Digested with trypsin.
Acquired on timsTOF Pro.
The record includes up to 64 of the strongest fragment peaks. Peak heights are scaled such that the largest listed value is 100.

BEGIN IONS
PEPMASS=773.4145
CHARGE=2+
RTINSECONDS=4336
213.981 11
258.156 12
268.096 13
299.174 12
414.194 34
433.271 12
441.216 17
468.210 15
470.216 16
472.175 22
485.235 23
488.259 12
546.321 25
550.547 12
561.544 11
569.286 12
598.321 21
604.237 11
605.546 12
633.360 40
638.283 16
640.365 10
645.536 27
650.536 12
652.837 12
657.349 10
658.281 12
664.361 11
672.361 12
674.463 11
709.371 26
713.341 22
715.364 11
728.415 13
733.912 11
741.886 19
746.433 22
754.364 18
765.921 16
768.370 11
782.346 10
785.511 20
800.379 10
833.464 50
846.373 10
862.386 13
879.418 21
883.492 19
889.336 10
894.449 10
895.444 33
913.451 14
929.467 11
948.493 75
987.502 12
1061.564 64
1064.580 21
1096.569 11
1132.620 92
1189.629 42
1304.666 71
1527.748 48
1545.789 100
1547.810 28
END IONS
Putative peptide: [Carbamidomethyl]-ALDGALDSISSALQK
Estimated probability: 60%
Measured neutral mass: 1544.814 Da
Ions assigned: {"546.321": "y5", "633.360": "y6", "746.433": "y7", "833.464": "y8", "948.493": "y9", "1061.564": "y10", "1132.620": "y11", "1189.629": "y12", "1304.666": "y13", "652.837": "y13++", "709.371": "y14++", "414.194": "b4", "485.235": "b5", "598.321": "b6", "713.341": "b7", "800.379": "b8", "913.451": "b9", "728.415": "y7-H2O", "895.444": "b9-H2O"}